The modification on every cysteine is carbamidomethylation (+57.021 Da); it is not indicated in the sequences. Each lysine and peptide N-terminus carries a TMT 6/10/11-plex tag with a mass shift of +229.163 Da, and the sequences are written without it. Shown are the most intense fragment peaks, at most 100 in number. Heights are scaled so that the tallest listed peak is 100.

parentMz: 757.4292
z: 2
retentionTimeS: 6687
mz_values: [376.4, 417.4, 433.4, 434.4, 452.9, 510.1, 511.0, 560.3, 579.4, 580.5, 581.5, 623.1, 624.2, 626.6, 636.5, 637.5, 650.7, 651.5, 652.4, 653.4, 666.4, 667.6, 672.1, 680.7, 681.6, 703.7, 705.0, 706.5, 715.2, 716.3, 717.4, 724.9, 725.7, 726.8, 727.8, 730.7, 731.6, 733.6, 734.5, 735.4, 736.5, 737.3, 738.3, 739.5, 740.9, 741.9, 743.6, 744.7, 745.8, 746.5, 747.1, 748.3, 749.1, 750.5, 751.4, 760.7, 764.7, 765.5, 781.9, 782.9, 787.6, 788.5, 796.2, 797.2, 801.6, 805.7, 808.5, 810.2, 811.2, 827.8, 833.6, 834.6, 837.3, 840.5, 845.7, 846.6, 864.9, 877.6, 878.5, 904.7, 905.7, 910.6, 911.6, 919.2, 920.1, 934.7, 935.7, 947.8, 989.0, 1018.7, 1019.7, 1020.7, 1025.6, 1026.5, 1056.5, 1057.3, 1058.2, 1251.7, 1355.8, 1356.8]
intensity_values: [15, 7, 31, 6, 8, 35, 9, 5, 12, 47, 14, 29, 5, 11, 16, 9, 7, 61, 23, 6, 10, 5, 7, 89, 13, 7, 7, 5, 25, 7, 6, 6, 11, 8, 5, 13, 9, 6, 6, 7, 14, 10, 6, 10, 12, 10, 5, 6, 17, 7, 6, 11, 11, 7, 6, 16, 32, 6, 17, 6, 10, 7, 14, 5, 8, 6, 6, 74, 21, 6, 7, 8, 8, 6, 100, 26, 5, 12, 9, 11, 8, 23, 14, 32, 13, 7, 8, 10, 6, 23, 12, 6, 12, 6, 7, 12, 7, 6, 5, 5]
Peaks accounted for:
* 376.4 = y1 +K
* 1025.6 = b6
* 636.5 = y3 or b3
* 1026.5 = b6 isotope
Sequence: M[+15.9949]MQIEFIK
Match probability: 50%
Alternatives: MM[+15.9949]QIEFIK 20%
Too few site-determining ions to place the modification firmly.
Precursor neutral mass: 1512.844 Da

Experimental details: Sample source (organism): Homo sapiens. Protease used: trypsin. Instrument: Orbitrap Fusion (fragmentation by CID). Expect fragment mass errors of up to 0.5 m/z.